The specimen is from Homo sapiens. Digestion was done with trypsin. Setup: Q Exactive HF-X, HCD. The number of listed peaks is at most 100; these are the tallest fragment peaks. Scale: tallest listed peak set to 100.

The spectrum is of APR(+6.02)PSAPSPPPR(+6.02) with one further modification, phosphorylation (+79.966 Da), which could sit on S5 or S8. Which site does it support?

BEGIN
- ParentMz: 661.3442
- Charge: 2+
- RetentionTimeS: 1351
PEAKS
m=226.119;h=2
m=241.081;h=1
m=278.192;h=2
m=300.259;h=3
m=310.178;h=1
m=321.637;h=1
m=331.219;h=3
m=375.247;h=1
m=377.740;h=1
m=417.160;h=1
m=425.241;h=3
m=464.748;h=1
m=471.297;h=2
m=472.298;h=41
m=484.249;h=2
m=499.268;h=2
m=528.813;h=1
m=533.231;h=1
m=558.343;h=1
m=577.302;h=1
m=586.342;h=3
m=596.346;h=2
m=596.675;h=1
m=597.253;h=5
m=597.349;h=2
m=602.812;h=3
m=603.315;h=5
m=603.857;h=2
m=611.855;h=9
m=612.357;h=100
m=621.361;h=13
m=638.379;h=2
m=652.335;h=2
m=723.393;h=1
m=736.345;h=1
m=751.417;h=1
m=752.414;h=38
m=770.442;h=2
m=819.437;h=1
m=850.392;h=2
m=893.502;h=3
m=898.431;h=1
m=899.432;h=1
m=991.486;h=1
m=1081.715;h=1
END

The site is S8, that is, APR(+6.02)PSAPS(+79.97)PPPR(+6.02). With the modification on S8 there is a fit to b6 at 586.342 and y6 at 736.345; with it on S5 there is not.

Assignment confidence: 0.99
Assigned peaks:
m/z 278.192: y2
m/z 375.247: y3
m/z 472.298: y4
m/z 736.345: y6
m/z 577.302: y10^2
m/z 331.219: b3
m/z 586.342: b6
m/z 850.392: b8
m/z 638.379: y6-H3PO4
m/z 893.502: y9-H3PO4
m/z 752.414: b8-H3PO4
m/z 425.241: b9-H3PO4^2
m/z 558.343: a6
m/z 612.357: p-H3PO4^2
m/z 652.335: p-H2O^2